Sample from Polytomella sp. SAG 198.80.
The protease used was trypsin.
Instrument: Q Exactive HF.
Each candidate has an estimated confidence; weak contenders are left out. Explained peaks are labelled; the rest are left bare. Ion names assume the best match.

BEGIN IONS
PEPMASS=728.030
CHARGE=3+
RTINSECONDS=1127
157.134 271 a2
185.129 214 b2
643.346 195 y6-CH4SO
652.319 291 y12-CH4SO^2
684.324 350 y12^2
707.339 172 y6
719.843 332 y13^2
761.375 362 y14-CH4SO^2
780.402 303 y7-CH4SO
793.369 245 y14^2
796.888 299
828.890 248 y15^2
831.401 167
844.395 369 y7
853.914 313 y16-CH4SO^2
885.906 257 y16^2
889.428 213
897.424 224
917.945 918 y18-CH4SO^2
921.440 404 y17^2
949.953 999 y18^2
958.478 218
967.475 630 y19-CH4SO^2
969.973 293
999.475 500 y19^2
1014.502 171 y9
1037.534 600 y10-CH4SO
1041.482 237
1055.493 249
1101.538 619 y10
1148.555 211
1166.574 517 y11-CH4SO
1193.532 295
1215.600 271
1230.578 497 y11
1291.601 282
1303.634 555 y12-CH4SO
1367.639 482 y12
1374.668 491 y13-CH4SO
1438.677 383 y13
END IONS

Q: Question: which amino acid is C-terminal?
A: K (lysine).

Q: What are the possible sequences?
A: AIVGANAFAHESGIHQDGM[Oxidation]LK
Certainty: 99%